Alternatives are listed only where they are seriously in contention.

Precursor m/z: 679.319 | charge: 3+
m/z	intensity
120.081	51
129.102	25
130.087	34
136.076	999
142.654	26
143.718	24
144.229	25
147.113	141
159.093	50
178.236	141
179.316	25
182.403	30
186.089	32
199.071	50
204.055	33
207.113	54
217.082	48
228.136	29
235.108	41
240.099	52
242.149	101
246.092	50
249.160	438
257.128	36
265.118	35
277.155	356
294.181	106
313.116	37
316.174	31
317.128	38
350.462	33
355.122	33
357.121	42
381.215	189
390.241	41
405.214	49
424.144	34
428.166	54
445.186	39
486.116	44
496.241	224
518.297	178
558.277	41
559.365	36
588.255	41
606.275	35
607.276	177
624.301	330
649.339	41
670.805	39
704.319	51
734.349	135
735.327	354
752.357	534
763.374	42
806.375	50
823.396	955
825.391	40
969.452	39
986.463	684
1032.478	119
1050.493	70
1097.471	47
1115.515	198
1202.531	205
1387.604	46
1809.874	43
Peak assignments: 120.081 is immonium F | 129.102 is y1-H2O | 130.087 is y1-NH3 | 136.076 is immonium Y | 147.113 is y1 | 186.089 is int. NA | 199.071 is int. SE-H2O | 207.113 is int. YA-CO | 217.082 is int. SE | 235.108 is int. YA | 242.149 is int. LQ | 246.092 is int. MN | 249.160 is a2 | 277.155 is b2 | 294.181 is y2 | 317.128 is int. MNA | 381.215 is y3 | 390.241 is b3 | 405.214 is int. YLQ | 445.186 is int. QMNA | 496.241 is y4 | 518.297 is b4 | 607.276 is y5-NH3 | 624.301 is y5 | 649.339 is b5 | 734.349 is y6-H2O | 735.327 is y6-NH3 | 752.357 is y6 | 763.374 is b6 | 806.375 is y7-NH3 | 823.396 is y7 | 986.463 is y8 | 1032.478 is b9-H2O | 1050.493 is b9 | 1115.515 is y9 | 1202.531 is y10 | 1387.604 is y12
Interpretation: LYLQMNASEYAQQDSFK (99%)
Modifications: none; Calculated mass: 2034.9357 Da; Explained intensity: 85%; Bond coverage: 15 of 16; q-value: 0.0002; Neutral mass: 2034.935 Da; Residues whose order the peaks leave open: L1-Y2

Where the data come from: Organisms in this study: Spodoptera frugiperda and Trichoplusia ni. The sample: strain: High Five; material: cells; extract: tryptic peptides, high pH reversed-phase prefractionated; method: MaxQuant Andromeda peak list, HCD FTMS. Proteins were proteolysed with trypsin. Fragment m/z values are singly charged equivalents where a charge could be assigned, and as recorded otherwise.